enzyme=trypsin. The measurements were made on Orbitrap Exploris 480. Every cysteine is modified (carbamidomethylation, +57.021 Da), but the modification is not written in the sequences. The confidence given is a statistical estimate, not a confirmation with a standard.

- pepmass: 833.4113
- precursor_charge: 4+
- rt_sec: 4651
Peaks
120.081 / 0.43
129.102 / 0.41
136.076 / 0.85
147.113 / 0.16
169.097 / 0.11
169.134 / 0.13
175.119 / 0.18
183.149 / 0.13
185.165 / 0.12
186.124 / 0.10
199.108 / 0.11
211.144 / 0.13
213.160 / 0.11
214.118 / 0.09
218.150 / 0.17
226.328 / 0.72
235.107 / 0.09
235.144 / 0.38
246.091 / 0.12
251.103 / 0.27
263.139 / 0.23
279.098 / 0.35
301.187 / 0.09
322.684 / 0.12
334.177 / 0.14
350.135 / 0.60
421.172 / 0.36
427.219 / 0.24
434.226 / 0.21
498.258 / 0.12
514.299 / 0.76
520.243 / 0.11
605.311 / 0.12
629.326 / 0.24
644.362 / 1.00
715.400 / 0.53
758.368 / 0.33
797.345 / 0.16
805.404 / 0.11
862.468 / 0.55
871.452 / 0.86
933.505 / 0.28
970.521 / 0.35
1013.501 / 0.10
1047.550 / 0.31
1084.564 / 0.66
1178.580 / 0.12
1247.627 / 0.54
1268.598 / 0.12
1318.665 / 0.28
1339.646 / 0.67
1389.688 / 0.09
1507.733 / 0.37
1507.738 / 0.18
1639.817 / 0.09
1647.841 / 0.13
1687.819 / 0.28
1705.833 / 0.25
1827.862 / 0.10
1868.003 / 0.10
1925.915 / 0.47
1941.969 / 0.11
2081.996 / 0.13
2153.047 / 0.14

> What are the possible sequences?
VYAADPYHHTLAPAPTYGVGAMNAFAPLTDAK (99%)

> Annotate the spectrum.
120.081,imm F
129.102,y1-H2O
136.076,imm Y
147.113,y1
169.097,internal AP
183.149,internal PL-CO
199.108,internal PT
211.144,internal PL
214.118,internal GVG
218.150,y2
235.107,internal YA
235.144,a2
246.091,internal MN
263.139,b2
322.684,y6 2+
334.177,b3
427.219,internal PLTD
434.226,y4
498.258,internal PLTDA
520.243,b5
644.362,y6
715.400,y7
805.404,y24 3+
862.468,y8
933.505,y9
1047.550,y10
1178.580,y11
1268.598,b11
1339.646,b12
1507.733,b14
1687.819,b16-H2O
1705.833,b16
1925.915,b18
2081.996,b20
2153.047,b21
Further peaks fit a co-eluting peptide: DYAAYNVLEDPELR [z=2] - y1 175.119, b2 279.098, b3 350.135, b4 421.172, y4 514.299, y5 629.326, y6 758.368, b7 797.345, y7 871.452, y8 970.521, y9 1084.564, y10 1247.627, y11 1318.665